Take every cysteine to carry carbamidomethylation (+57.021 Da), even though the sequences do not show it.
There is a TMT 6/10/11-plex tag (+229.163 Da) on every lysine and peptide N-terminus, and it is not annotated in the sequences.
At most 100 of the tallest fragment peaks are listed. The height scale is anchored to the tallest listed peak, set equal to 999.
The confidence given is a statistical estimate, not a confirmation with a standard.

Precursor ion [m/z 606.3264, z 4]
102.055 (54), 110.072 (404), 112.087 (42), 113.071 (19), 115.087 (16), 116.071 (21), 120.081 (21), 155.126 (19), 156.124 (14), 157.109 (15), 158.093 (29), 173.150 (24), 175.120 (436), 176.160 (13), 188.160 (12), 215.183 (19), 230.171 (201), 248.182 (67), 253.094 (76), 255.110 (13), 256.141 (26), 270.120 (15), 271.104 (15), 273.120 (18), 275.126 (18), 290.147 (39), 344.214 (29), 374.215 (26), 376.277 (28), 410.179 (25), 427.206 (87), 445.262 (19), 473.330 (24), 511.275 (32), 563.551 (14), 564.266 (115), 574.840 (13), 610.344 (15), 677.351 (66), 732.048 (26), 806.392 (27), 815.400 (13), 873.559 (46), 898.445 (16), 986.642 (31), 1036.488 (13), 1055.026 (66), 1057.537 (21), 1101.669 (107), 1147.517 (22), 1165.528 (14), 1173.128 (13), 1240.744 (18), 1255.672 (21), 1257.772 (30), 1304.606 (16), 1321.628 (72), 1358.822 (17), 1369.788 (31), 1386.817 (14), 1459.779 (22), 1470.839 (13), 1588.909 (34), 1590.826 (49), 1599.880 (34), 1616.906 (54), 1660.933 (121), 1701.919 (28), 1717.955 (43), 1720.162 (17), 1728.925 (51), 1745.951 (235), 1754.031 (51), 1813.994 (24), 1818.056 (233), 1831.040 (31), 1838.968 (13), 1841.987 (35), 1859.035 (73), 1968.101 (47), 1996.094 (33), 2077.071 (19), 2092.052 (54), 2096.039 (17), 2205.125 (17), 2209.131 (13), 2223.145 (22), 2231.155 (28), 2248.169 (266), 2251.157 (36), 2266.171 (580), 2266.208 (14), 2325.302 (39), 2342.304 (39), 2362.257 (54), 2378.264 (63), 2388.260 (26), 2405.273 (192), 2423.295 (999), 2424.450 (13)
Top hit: NTAKLDRETEELHHDR [99%]
Elemental formula: C96[13C]8H170N30[15N]2O34 | Calculated mass: 2421.2766 Da | Precursor error: -0.1 ppm | Bonds covered: 13 of 15 | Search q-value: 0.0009 | Source protein: Endothelial differentiation-related factor 1 (EDF1, O60869) | Protein positions: 57-72 | Neutral mass: 2421.276 Da
Fragment assignments: y1 = 175.120, immonium H = 110.072, b15 = 2248.169, b11 = 1745.951, intact tag = 230.171, y4 = 564.266, b6 = 1101.669, y3 = 427.206, b12 = 1859.035, y10 = 1321.628, y5 = 677.351, immonium E = 102.055, b10 = 1616.906, b11-NH3 = 1728.925, a13 = 1968.101, b4 = 873.559, a11 = 1717.955, immonium R-NH3 = 112.087, y2 = 290.147, b10-NH3 = 1599.880, a10 = 1588.909, b13 = 1996.094, a12 = 1831.040, b5 = 986.642, b8-NH3 = 1369.788, b7 = 1257.772, y1-NH3 = 158.093, b1 = 344.214, b15-NH3 = 2231.155, y6 = 806.392, y3-NH3 = 410.179, y9-H2O = 1147.517, b2 = 445.262, b7-NH3 = 1240.744, y2-NH3 = 273.120, a8 = 1358.822, y10-NH3 = 1304.606, y1-H2O = 157.109, b8 = 1386.817, y9 = 1165.528, b9-NH3 = 1470.839, y8 = 1036.488

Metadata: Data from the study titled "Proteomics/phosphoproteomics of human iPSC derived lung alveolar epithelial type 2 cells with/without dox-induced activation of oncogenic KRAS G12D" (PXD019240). The origin of the sample is Homo sapiens. Human iPSC-derived alveolar epithelial type 2 cells (iAEC2s) engineered with a doxycycline-inducible oncogenic KRAS G12D cassette were used to model the earliest events of lung adenocarcinoma initiation. Dox-exposed and vehicle-exposed cells were compared by TMT-labelled deep proteomics and phosphoproteomics; all eight samples were pooled in one TMT set, so every run holds both conditions. Sample conditions: strain: iPSC line with NKX2-1 GFP and SFTPC tdTomato reporters; material: iPSC-derived alveolar epithelial type 2 cells; genotype: doxycycline-inducible KRAS G12D in AAVS1; extract: whole proteome; tmt mix: doxycycline vs vehicle. Proteins were digested with trypsin. Instrument = Q Exactive HF-X. Fragments with a clear isotope pattern were recalculated as singly charged ions.